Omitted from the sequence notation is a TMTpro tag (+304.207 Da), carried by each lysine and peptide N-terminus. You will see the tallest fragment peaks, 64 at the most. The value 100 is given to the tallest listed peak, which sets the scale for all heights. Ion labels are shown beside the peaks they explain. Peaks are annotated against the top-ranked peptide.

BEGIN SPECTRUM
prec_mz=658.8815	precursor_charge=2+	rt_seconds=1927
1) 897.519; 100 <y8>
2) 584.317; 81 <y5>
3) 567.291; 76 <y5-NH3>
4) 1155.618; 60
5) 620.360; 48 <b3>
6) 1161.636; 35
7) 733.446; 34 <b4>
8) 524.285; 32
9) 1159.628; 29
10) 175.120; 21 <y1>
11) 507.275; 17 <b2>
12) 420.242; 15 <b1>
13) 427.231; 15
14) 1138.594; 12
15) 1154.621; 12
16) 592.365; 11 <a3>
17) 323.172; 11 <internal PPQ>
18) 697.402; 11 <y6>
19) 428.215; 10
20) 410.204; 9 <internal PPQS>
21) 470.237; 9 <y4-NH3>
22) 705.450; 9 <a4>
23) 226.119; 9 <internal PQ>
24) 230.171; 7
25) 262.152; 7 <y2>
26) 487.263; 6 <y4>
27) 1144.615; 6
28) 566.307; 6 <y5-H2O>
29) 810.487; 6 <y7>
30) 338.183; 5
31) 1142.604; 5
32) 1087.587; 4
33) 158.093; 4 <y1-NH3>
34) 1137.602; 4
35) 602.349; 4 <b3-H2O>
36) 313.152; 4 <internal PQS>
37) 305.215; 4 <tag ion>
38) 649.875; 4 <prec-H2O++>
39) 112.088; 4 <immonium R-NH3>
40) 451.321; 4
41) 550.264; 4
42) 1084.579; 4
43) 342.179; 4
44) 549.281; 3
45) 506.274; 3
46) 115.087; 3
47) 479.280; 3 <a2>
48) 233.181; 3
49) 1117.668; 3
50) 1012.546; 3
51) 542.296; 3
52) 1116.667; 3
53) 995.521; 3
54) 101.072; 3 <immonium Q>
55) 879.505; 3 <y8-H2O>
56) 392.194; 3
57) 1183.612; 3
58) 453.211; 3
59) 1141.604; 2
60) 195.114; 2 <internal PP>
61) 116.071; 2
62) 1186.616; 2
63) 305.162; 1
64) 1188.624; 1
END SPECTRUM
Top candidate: DSLIPPQSR (99%)
Elemental formula: C51[13C]7H98N14[15N]2O18
Theoretical neutral mass: 1315.7421 Da
Precursor error: +4.9 ppm
Backbone bonds with an ion: 7 of 8
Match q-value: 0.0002
Protein: LEM domain-containing protein 2 (Lemd2, Q6DVA0)
Protein positions: 454-462
Observed mass: 1315.748 Da
Order not shown by the fragments: P6-Q7

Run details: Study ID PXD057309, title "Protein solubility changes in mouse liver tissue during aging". The sample was prepared from Mus musculus. Recorded for this sample: run type: fraction series; material: liver; fraction: 31. Cleavage enzyme: trypsin. Instrument = Orbitrap Exploris 480; fragmentation = HCD.